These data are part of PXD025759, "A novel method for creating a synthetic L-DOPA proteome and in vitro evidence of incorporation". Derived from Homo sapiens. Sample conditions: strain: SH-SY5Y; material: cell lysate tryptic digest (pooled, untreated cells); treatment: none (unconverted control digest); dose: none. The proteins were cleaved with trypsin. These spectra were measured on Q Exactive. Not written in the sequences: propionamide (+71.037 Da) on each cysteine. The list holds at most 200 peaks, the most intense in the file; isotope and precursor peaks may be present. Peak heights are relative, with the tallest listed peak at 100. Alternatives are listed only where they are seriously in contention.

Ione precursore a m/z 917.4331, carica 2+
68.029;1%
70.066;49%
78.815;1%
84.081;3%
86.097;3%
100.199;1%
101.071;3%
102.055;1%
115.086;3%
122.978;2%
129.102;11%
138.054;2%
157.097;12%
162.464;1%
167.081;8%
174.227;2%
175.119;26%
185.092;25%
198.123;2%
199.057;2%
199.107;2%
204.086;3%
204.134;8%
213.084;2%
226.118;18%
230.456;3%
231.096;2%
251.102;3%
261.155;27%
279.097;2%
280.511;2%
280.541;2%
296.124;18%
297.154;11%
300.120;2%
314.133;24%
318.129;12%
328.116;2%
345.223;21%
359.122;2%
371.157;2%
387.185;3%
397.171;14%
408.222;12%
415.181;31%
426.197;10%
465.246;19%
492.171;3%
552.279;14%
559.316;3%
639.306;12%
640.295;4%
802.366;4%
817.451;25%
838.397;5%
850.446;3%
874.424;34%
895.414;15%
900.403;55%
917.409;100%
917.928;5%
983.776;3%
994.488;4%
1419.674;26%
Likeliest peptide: PSETPQAEVGPTGCPHR
How sure: 99%
Molecular formula: C76H120N24O27S | Calculated mass: 1832.8475 Da | Taxon: Homo sapiens | Order not shown by the fragments: P1-S2, P5-Q6, A7-E8, P11-H16
What each peak is:
  175.12 y1
  838.40 y7
  895.41 y8
  994.49 y9
  1419.67 y13
  185.09 b2
  314.13 b3
  415.18 b4
  640.30 b6
  167.08 b2-H2O
  296.12 b3-H2O
  397.17 b4-H2O
  157.10 a2
  387.19 a4
  198.12 int PQ-CO
  199.11 int TP
  213.08 int ET-H2O
  226.12 int PQ
  231.10 int ET
  297.15 int PQA
  300.12 int SET-H2O
  318.13 int SET
  426.20 int PQAE
  70.07 imm P
  101.07 imm Q
  102.06 imm E